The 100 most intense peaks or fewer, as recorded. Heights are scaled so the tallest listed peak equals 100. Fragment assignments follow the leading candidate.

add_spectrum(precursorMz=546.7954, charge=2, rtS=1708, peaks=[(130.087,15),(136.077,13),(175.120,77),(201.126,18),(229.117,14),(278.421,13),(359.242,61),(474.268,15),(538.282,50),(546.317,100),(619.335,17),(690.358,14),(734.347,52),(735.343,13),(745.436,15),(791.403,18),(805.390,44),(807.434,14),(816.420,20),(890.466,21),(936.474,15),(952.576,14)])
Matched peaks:
175.120 y1 +R
359.242 y3 +AI
474.268 y4 +D
936.474 y8
734.347 b6
805.390 b7 +A
538.282 p-NH3^2
136.077 imm Y
Possible identities: {"RIAYDDAIR": "99%"}
Mods: none | Monoisotopic mass: 1091.5724 Da | Precursor mass error: +3.6 ppm | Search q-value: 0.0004 | Source protein: Aspartate--tRNA(Asp/Asn) ligase (aspS, Q57DZ8) | Organism: Brucella abortus | Order not shown by the fragments: I2-D5

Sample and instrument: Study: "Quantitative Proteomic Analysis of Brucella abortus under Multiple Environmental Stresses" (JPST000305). Sample organism: Brucella abortus. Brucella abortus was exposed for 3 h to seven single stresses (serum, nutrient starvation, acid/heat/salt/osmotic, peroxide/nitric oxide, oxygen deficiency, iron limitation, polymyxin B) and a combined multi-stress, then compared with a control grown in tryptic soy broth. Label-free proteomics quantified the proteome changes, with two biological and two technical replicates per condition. Sample conditions: strain: 104-M; material: cells. Proteins were proteolysed with trypsin. Which instrument? Q Exactive.